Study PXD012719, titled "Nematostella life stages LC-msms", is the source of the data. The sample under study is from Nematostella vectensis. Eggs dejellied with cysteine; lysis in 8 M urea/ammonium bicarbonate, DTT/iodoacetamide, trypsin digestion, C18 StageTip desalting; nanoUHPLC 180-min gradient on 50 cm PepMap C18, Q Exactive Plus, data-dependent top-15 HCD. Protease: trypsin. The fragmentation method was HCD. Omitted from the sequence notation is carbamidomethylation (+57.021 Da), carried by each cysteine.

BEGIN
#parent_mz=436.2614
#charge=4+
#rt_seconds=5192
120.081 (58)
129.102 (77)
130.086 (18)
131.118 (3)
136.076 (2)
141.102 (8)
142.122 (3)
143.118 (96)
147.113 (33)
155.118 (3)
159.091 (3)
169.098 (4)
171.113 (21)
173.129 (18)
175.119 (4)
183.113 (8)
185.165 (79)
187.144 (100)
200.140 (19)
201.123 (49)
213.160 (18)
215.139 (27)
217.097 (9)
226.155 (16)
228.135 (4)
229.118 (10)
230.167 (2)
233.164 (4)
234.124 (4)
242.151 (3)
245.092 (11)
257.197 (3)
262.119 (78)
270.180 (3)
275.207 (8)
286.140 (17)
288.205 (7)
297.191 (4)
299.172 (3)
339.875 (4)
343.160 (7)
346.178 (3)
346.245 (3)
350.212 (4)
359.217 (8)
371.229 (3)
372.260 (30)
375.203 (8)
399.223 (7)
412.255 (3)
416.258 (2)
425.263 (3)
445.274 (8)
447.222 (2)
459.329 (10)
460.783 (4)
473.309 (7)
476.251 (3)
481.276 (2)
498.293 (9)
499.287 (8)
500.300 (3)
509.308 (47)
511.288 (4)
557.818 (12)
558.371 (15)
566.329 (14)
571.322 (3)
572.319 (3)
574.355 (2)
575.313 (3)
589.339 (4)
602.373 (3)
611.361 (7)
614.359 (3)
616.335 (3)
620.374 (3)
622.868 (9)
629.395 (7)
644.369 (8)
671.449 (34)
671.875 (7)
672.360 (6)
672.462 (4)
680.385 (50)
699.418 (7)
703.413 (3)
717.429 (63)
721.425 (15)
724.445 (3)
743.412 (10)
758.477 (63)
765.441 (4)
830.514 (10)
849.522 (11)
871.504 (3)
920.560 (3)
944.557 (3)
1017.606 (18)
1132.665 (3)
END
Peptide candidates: none found
Neutral mass: 1741.016 Da